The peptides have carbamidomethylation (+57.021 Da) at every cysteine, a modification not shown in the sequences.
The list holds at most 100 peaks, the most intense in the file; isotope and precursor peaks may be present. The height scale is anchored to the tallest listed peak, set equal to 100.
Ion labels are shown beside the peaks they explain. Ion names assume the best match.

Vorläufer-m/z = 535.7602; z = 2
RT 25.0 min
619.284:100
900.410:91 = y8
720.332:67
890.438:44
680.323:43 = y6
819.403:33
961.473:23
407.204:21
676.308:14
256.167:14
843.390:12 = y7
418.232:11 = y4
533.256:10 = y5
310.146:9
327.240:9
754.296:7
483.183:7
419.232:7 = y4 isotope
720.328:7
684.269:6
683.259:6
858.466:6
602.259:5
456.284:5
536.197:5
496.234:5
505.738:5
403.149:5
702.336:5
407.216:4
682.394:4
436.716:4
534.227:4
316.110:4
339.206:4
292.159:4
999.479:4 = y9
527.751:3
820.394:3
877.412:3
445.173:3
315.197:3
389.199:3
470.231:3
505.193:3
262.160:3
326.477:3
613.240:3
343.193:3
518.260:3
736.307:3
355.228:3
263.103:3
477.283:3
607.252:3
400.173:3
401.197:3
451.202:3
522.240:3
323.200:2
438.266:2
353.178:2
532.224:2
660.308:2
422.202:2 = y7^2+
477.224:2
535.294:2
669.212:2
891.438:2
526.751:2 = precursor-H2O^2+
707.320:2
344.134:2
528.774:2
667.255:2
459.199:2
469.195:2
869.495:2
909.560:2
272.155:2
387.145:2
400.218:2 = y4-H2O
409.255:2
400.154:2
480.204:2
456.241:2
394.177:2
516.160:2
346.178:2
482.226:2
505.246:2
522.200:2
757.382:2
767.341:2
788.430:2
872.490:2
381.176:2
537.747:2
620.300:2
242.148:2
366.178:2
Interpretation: AVGYFDEAAK (99%)
Modified residues: none; Mass error: -2.0 ppm; Explained intensity: 24%; Protein match: Conserved hypothetical membrane protein (CCNA_01724, A0A0H3C8N5); Position in protein: 111-120; Neutral mass: 1069.506 Da; Specificity: one end was not made by the enzyme; Order not shown by the fragments: E7-K10

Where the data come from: The sample originates from Caulobacter vibrioides NA1000. Protease used: trypsin. Tandem mass spectra were obtained on timsTOF Pro.